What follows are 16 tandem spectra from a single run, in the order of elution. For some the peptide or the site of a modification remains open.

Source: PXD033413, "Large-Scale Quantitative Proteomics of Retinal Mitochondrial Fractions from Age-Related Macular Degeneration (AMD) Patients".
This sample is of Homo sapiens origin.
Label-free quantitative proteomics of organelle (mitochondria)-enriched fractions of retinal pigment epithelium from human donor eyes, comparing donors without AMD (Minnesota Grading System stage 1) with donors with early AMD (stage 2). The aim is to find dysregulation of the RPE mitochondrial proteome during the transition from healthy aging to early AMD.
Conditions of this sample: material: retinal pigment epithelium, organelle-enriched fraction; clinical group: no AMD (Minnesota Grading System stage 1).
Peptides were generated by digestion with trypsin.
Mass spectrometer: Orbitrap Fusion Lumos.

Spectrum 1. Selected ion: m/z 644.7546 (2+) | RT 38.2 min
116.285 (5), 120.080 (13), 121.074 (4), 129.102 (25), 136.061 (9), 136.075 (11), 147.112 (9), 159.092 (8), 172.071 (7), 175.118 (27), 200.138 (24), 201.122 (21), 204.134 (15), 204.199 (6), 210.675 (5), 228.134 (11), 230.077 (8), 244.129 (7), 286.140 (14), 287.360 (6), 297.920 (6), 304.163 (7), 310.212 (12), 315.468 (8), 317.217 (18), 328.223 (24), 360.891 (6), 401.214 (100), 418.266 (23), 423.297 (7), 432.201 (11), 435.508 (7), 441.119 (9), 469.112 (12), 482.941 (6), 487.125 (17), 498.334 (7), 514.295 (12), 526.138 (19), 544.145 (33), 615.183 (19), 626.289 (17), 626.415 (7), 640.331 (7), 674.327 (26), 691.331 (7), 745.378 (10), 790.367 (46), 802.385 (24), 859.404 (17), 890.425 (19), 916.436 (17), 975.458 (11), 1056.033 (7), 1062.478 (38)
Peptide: C(pyrocam)GGDGGGAC(cam)IPER
Reliability: 70%
Runners-up: -
Precursor neutral mass: 1287.495 Da
Marked peaks: 401.214 = y3, 544.145 = b7, 175.118 = y1, 674.327 = y5, 802.385 = y7, 526.138 = b7-H2O, 615.183 = b8, 916.436 = y9, 859.404 = y8, 487.125 = b6, 514.295 = y4, 469.112 = b6-H2O, 745.378 = y6, 230.077 = int. GGD, 172.071 = int. GGG, 304.163 = y2

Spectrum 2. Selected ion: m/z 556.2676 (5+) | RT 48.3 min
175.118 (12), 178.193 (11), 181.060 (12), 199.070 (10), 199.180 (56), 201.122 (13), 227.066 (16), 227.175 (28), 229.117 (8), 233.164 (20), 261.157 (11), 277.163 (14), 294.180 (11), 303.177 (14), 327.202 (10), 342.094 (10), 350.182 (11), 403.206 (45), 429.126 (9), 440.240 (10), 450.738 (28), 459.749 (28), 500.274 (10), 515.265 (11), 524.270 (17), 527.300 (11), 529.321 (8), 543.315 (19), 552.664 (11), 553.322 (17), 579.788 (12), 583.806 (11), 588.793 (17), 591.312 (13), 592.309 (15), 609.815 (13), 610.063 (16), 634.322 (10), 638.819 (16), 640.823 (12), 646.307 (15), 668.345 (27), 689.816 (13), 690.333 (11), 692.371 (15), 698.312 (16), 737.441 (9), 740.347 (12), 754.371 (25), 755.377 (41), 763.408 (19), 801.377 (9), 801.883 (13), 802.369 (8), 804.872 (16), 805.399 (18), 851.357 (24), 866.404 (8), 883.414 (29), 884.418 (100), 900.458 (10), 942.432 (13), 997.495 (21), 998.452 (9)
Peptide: (pyro)-EDDSIRPFKVETSDEEIHDLHQR
Reliability: 75%
Runners-up: -
Precursor neutral mass: 2776.302 Da
Marked peaks: 403.206 = y6(2+), 450.738 = y7-H2O(2+), 459.749 = y7(2+), 668.345 = y5, 805.399 = y6, 553.322 = y4, 588.793 = y9(2+), 524.270 = y8(2+), 227.066 = b2, 698.312 = b6, 804.872 = y13(2+), 646.307 = y10(2+), 303.177 = y2, 277.163 = y4(2+), 942.432 = b8, 801.883 = b14(2+) isotope, 689.816 = y11(2+), 175.118 = y1, 740.347 = y12(2+), 640.823 = b11-H2O(2+), 579.788 = y9-H2O(2+), 515.265 = y8-H2O(2+), 552.664 = parent-H2O(5+), 199.070 = a2, 440.240 = y3, 342.094 = b3, 429.126 = b4, 801.377 = b14(2+), 529.321 = int. RPFK

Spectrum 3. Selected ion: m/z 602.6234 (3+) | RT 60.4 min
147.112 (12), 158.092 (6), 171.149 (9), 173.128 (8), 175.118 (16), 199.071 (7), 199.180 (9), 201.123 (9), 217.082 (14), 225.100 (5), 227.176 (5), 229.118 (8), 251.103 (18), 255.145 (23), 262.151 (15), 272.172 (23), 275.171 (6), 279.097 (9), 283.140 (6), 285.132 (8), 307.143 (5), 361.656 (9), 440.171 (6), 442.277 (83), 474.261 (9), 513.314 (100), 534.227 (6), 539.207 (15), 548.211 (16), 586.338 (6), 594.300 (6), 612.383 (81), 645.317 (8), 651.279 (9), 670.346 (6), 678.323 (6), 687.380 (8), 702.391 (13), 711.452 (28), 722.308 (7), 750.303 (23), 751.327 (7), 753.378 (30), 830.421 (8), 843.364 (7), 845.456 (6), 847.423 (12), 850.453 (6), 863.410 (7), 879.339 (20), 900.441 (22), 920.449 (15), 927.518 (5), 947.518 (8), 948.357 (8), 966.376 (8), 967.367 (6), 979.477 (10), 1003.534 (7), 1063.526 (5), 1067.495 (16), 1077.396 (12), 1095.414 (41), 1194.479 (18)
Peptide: GQD(-h2o)HC(cam)GIESEVVAGIPR
Reliability: 50%
Runners-up: GQDHC(cam)GIE(-h2o)SEVVAGIPR (prob. 10%)
These differ only in where the modification sits.
Precursor neutral mass: 1804.848 Da
Marked peaks (best match): 513.314 = y5, 442.277 = y4, 612.383 = y6, 1095.414 = b10, 753.378 = y14-H2O(2+), 711.452 = y7, 255.145 = y2-NH3, 272.172 = y2, 750.303 = b7, 879.339 = b8, 1194.479 = b11, 175.118 = y1, 548.211 = b10(2+), 539.207 = b10-H2O(2+), 217.082 = int. ES, 1077.396 = b10-H2O, 201.123 = int. EV-CO, 966.376 = b9, 948.357 = b9-H2O, 229.118 = int. EV, 722.308 = a7, 199.071 = int. ES-H2O, 158.092 = a2, 440.171 = b8(2+), 927.518 = y9

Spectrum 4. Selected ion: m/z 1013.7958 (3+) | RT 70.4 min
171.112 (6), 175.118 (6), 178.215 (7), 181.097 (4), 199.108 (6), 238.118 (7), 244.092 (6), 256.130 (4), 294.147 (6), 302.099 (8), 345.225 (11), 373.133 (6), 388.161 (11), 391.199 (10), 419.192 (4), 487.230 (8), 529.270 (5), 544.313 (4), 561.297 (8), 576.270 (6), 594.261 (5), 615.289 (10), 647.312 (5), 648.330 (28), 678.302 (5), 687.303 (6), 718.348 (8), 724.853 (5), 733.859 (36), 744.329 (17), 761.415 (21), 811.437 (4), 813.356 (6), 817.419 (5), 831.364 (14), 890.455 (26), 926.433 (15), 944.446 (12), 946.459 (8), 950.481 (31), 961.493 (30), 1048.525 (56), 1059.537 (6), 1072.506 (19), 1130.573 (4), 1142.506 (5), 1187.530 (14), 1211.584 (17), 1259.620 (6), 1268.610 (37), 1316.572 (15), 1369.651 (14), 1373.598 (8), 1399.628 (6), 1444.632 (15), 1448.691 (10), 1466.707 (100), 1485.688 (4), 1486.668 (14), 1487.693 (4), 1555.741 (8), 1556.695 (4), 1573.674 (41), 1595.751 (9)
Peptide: GPFGGPSRQGC(cam)QPLEC(cam)ARC(cam)WTEYGIR
Reliability: 30%
Runners-up: -
Precursor neutral mass: 3038.366 Da
Marked peaks: 345.225 = y3, 615.289 = b12(2+), 175.118 = y1, 647.312 = y10-H2O(2+), 1142.506 = y18(2+)

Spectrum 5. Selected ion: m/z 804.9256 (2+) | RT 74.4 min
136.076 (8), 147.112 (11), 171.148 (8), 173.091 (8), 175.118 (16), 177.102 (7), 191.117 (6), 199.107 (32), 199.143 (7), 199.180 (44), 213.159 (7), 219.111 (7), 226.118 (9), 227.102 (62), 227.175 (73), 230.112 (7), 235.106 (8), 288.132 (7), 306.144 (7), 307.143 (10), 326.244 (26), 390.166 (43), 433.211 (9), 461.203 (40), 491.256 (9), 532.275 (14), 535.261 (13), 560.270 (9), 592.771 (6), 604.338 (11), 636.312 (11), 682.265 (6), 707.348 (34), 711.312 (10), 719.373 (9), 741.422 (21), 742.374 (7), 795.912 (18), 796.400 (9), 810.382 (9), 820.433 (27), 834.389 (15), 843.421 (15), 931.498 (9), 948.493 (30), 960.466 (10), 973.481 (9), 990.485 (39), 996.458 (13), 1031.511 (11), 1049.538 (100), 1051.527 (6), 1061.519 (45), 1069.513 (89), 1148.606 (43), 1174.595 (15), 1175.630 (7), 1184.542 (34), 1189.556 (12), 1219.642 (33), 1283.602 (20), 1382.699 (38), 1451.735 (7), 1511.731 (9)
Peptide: LLVVDPETD(-h2o)EQLQK
Reliability: 70%
Runners-up: LLVVDPETDE(-h2o)QLQK (prob. 10%)
These differ only in where the modification sits.
Precursor neutral mass: 1607.837 Da
Marked peaks (best match): 1069.513 = y9, 227.175 = b2, 199.180 = a2, 1184.542 = y10, 326.244 = b3, 1283.602 = y11, 795.912 = parent-H2O(2+), 843.421 = y7, 535.261 = y9(2+), 147.112 = y1, 742.374 = y6, 682.265 = int. PETD(-h2o)EQ, 592.771 = y10(2+)

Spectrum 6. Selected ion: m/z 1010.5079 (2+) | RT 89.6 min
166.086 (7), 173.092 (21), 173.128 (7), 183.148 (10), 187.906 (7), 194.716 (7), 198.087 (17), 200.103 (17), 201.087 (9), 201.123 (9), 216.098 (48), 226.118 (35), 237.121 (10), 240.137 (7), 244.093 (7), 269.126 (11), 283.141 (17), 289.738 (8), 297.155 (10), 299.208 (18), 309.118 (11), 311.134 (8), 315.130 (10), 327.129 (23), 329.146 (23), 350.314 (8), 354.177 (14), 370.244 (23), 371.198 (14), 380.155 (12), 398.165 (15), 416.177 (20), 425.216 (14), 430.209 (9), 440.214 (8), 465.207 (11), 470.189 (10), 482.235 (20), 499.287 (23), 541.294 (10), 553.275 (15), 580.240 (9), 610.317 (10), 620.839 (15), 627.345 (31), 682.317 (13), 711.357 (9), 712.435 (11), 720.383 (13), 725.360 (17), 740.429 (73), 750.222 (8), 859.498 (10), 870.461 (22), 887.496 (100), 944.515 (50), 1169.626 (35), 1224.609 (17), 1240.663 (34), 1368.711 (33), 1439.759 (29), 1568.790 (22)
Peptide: KAVAEQLFGPQAQAENTAF
Reliability: 99%
Runners-up: -
Chemical formula: C90H138N24O29
Precursor error: -2.4 ppm
Backbone bonds with an ion: 14 of 18
Precursor neutral mass: 2019.001 Da
Marked peaks: 887.496 = b8, 740.429 = b7, 944.515 = b9, 216.098 = int. NT, 226.118 = int. PQ, 1169.626 = b11, 1240.663 = b12, 1368.711 = b13, 627.345 = b6, 1439.759 = b14, 329.146 = int. AEQ, 499.287 = b5, 370.244 = b4, 1568.790 = b15, 870.461 = b8-NH3, 173.092 = int. TA, 416.177 = int. AENT, 299.208 = b3, 198.087 = int. NT-H2O, 283.141 = int. GPQ, 200.103 = int. QA, 620.839 = b12(2+), 425.216 = int. PQAQ, 354.177 = int. GPQA, 720.383 = b14(2+), 712.435 = a7, 237.121 = y2, 610.317 = b6-NH3, 315.130 = int. AEN, 297.155 = int. PQA, 859.498 = a8, 201.087 = int. AE, 430.209 = int. FGPQ, 311.134 = int. AEQ-H2O, 244.093 = int. EN, 166.086 = y1

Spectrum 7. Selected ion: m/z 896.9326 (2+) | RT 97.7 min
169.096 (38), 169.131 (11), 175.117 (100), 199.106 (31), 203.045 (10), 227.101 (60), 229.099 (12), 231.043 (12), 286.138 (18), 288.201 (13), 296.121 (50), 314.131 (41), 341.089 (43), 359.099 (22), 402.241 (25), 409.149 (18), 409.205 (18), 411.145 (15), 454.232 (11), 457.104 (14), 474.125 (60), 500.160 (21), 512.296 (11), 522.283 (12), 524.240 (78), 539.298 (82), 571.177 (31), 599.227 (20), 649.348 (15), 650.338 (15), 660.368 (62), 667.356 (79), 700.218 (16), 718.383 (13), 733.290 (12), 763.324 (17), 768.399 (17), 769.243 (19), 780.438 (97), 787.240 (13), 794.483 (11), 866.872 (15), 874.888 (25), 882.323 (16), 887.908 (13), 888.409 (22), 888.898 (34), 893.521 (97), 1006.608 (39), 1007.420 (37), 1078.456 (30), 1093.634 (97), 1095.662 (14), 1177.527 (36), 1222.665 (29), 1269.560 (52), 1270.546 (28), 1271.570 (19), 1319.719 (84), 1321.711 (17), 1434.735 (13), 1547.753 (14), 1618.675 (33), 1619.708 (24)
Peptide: C(pyrocam)SQDPESLLLQHNLR
Reliability: 75%
Runners-up: -
Precursor neutral mass: 1791.851 Da
Marked peaks: 175.117 = y1, 780.438 = y6, 893.521 = y7, 1093.634 = y9, 1319.719 = y11, 539.298 = y4, 667.356 = y5, 660.368 = y11(2+), 474.125 = b4, 227.101 = int. PE, 296.121 = int. PES-H2O, 341.089 = b3-H2O, 314.131 = int. PES, 1006.608 = y8, 571.177 = b5, 199.106 = int. PE-CO, 1222.665 = y10, 402.241 = y3, 888.409 = parent-NH3(2+), 359.099 = b3, 769.243 = b7-H2O, 700.218 = b6, 882.323 = b8-H2O, 650.338 = y5-NH3, 457.104 = b4-NH3, 787.240 = b7, 288.201 = y2, 231.043 = b2, 203.045 = a2

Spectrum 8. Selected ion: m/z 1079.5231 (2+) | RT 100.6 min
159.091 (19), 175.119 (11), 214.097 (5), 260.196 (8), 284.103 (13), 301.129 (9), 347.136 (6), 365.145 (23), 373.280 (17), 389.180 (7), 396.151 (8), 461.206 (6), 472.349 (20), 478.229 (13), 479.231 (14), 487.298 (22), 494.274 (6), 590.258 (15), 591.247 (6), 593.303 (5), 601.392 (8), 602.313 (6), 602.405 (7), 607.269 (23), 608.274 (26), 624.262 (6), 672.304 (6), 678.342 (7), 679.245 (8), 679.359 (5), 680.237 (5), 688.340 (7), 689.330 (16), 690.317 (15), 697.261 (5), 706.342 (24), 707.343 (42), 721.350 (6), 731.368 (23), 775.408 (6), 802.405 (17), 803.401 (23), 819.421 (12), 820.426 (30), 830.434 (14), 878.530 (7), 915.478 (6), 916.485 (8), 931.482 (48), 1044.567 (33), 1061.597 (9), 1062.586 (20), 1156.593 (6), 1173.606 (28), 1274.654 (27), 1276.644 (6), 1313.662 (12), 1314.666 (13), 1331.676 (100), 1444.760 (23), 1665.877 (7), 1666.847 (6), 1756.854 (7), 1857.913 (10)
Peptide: WNTD(-h2o)NTLGTEITVEDQLAR
Reliability: 60%
Runners-up: WNTDNT(-h2o)LGTEITVEDQLAR (prob. 25%); WNT(-h2o)DNTLGTEITVEDQLAR (prob. 5%)
These differ only in where the modification sits.
Precursor neutral mass: 2157.032 Da
Marked peaks (best match): 1331.676 = y12, 931.482 = y8, 1044.567 = y9, 1173.606 = y10, 1274.654 = y11, 1444.760 = y13, 731.368 = y6, 487.298 = y4, 159.091 = imm. W, 830.434 = y7, 1314.666 = y12-H2O isotope, 284.103 = b2-NH3, 1313.662 = y12-H2O, 175.119 = y1, 1857.913 = y17, 301.129 = b2, 1756.854 = y16, 697.261 = b6-NH3

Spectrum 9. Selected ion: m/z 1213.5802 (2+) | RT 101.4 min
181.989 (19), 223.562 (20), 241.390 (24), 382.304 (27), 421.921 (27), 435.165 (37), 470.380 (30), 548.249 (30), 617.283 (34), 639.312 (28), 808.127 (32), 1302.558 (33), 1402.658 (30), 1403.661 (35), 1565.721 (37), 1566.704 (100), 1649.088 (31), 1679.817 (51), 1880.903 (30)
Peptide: C(pyrocam)KYISLIYTNYEAGKDDYVK
Reliability: 40%
Runners-up: -
Precursor neutral mass: 2425.146 Da
Marked peaks: 435.165 = b3, 1565.721 = y13, 1403.661 = b11 isotope, 617.283 = b5-H2O, 1402.658 = b11, 548.249 = b4

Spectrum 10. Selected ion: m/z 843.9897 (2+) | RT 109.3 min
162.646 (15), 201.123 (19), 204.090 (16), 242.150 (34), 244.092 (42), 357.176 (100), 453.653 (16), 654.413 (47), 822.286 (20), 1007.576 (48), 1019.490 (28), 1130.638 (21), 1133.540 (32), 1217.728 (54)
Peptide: IQDIPLPGAQPPSILK
Reliability: 90%
Runners-up: -
Chemical formula: C78H131N19O22
Precursor error: -4.0 ppm
Backbone bonds with an ion: 6 of 15
Precursor neutral mass: 1685.965 Da
Marked peaks: 357.176 = b3, 1217.728 = y12, 1007.576 = y10, 654.413 = y6, 244.092 = int. QD, 242.150 = b2, 1130.638 = b11, 201.123 = int. SI

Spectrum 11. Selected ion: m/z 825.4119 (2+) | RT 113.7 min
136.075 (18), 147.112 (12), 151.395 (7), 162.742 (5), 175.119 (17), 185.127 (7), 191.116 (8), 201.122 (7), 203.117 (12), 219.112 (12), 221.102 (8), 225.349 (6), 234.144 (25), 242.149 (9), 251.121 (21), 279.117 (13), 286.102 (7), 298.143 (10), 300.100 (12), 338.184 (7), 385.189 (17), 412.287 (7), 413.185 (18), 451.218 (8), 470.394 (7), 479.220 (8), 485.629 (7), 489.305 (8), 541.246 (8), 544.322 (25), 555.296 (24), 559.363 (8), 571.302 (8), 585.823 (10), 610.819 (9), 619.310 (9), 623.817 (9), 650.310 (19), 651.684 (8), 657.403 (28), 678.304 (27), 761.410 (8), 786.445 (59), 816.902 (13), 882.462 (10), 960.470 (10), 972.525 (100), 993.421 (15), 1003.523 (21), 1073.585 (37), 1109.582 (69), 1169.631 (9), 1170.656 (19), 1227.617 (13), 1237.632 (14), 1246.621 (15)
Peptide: (pyro)-EGMLQHWELGQALR
Reliability: 70%
Runners-up: -
Precursor neutral mass: 1648.809 Da
Marked peaks: 972.525 = y8, 1109.582 = y9, 786.445 = y7, 657.403 = y6, 678.304 = b6, 544.322 = y5, 555.296 = y9(2+), 650.310 = a6, 413.185 = b4, 175.119 = y1, 385.189 = a4, 993.421 = b8, 1237.632 = y10, 816.902 = parent-NH3(2+), 300.100 = b3, 610.819 = y10-NH3(2+), 242.149 = int. LQ, 541.246 = b5, 185.127 = int. AL

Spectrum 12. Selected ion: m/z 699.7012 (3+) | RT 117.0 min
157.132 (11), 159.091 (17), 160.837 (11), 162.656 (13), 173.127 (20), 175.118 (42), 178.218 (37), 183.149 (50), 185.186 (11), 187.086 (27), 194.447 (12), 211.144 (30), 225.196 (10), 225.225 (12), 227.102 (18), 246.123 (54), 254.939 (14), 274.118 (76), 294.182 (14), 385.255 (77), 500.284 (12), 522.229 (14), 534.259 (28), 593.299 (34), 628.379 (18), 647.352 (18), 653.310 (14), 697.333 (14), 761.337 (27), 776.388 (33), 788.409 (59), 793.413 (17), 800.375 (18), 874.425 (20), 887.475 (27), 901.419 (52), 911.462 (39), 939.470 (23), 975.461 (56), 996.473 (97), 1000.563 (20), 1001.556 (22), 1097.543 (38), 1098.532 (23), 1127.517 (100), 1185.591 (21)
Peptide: (pyro)-EGISFHFTPVLVC(cam)KDPIR
Reliability: 60%
Runners-up: -
Precursor neutral mass: 2096.082 Da
Marked peaks: 385.255 = y3, 788.409 = y6, 901.419 = b8, 175.118 = y1, 1097.543 = b10, 887.475 = y7, 1000.563 = y8, 628.379 = y5, 800.375 = b7, 653.310 = b6, 500.284 = y4

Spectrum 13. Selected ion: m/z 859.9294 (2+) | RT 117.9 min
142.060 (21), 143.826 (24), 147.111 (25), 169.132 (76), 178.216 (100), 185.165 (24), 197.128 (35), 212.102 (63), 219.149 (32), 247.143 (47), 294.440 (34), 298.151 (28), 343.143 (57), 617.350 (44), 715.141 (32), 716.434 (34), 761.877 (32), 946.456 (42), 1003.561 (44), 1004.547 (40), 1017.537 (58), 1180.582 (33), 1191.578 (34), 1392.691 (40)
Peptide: PVPNMYWDVGNLVSK
Reliability: 90%
Runners-up: -
Chemical formula: C79H119N19O22S
Precursor error: -3.2 ppm
Backbone bonds with an ion: 6 of 14
Precursor neutral mass: 1717.844 Da
Marked peaks: 169.132 = a2, 1017.537 = y9, 343.143 = int. PNM, 617.350 = y6, 197.128 = b2, 716.434 = y7, 1180.582 = y10, 761.877 = y13(2+), 147.111 = y1

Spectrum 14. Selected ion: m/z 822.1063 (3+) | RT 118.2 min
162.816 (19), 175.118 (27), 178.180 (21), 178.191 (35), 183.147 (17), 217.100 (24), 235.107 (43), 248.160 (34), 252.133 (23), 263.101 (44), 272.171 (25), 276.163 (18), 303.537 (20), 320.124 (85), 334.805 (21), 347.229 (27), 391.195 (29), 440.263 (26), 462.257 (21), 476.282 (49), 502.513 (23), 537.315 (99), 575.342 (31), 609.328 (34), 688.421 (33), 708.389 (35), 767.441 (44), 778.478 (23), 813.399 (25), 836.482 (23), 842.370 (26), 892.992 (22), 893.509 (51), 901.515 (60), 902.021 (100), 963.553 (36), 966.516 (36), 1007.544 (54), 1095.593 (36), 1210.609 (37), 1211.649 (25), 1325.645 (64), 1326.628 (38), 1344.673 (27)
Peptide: FDGVQDPRILMAINGKVFDVTK isolated at M+1
Reliability: 99%
Runners-up: -
Chemical formula: C111H179N29O32S
Backbone bonds with an ion: 11 of 21
Precursor neutral mass: 2463.297 Da (M+1 peak)
Marked peaks: 902.021 = y16(2+) isotope, 320.124 = b3, 1325.645 = b12-H2O, 901.515 = y16(2+), 1007.544 = y9, 893.509 = y8, 263.101 = b2, 235.107 = a2, 1326.628 = b12-NH3, 708.389 = y6, 609.328 = y5, 248.160 = y2, 347.229 = y3, 836.482 = y7, 892.992 = y16-NH3(2+), 462.257 = y4

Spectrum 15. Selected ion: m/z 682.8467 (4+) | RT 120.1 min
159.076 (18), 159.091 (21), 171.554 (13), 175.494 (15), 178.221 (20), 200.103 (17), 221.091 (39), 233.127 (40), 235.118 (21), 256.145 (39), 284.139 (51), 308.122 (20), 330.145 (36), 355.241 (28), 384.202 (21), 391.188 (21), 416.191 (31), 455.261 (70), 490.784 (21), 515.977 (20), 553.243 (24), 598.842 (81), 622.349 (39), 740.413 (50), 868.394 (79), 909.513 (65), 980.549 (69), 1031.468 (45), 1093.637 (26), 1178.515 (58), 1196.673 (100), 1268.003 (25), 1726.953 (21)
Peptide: PIRTVGLGDAISAEGLFYSEVHPHY
Reliability: 90%
Runners-up: -
Chemical formula: C125H186N32O37
Precursor error: -2.9 ppm
Backbone bonds with an ion: 9 of 24
Precursor neutral mass: 2727.358 Da
Marked peaks: 868.394 = y7, 455.261 = b9(2+), 980.549 = b10, 909.513 = b9, 1178.515 = y9, 1031.468 = y8, 416.191 = y3, 1093.637 = b11, 553.243 = y4, 490.784 = b10(2+), 391.188 = y6(2+), 235.118 = int. HP, 159.076 = int. SA

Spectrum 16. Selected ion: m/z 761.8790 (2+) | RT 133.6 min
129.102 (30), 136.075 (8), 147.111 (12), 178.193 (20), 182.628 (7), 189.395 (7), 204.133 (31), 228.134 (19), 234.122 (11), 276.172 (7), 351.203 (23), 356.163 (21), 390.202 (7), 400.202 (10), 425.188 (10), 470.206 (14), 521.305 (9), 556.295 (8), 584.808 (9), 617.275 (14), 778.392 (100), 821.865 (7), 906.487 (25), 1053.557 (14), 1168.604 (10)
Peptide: C(pyrocam)VLNFKPC(cam)GLFGK
Reliability: 70%
Runners-up: -
Precursor neutral mass: 1521.743 Da
Marked peaks: 778.392 = y7, 204.133 = y2, 129.102 = y1-H2O, 906.487 = y8, 351.203 = y3, 356.163 = b3, 228.134 = int. LN, 470.206 = b4, 1053.557 = y9, 617.275 = b5, 147.111 = y1, 521.305 = y5, 276.172 = int. FK